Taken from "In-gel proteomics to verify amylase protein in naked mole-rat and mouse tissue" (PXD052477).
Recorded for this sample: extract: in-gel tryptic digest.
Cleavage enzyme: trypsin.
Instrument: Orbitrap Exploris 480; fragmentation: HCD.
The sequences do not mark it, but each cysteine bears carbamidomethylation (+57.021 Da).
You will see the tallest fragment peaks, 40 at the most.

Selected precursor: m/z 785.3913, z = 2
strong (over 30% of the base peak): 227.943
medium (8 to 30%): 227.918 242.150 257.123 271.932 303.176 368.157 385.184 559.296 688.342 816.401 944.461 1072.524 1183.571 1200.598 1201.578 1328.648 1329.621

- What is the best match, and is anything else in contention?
  LQQQQQQEQQQR (confidence 99%)

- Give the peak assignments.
  303.176 (y2) | 559.296 (y4) | 688.342 (y5) | 816.401 (y6) | 944.461 (y7) | 1072.524 (y8) | 1200.598 (y9) | 1328.648 (y10) | 242.150 (b2) | 1183.571 (y9-NH3) | 385.184 (int QQQ)

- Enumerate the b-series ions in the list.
  b2.

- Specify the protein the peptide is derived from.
  tRNA (cytosine(34)-C(5))-methyltransferase (NSUN2, A0A0P6J3Q6, Heterocephalus glaber), residues 10 to 21.

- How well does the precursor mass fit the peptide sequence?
  The computed m/z is 785.3900; the error is therefore +1.6 ppm.